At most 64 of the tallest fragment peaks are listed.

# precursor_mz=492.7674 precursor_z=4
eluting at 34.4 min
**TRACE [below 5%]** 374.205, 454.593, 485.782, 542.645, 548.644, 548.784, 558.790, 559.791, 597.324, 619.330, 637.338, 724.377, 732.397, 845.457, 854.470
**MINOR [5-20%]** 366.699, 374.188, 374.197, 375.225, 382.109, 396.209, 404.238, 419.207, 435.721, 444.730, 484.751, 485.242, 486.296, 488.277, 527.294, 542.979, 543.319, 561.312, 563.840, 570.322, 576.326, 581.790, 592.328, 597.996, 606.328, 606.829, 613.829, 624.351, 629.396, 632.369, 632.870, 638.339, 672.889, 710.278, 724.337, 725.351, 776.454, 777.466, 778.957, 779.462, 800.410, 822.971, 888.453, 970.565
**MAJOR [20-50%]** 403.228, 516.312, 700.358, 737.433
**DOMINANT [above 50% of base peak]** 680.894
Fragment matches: [(403.228, "y3 +IDR"), (516.312, "y4 +L"), (629.396, "y5 +L"), (776.454, "y6 +F"), (970.565, "y8 +PP"), (485.782, "y8^2"), (563.840, "y9^2 +R"), (632.369, "y10^2 +H"), (680.894, "y11^2 +P"), (737.433, "y12^2 +L"), (854.470, "y14^2 +SM[Oxidation]"), (845.457, "y14-H2O^2"), (888.453, "b15-H2O^2"), (382.109, "M[Oxidation]SM[Oxidation] internal"), (632.870, "y10^2 isotope")]
ID: IM[Oxidation]SM[Oxidation]LPHRPPFLLIDR
Chance of being right: 99%
Molecular formula: C89H146N24O22S2
Theoretical neutral mass: 1967.0485 Da
Explained intensity: 44%
Protein match: Multifunctional fusion protein (lpxC, A0AAC9D2R4)
Residues: 328-343
Neutral mass: 1967.040 Da

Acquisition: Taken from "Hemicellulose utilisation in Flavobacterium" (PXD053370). Species of origin: Flavobacterium sp. F52. Sample details: strain: DSM2064 (UW101); material: whole cells; medium: minimal A medium with glucose. Protease: trypsin. Analysis was carried out on Orbitrap Fusion.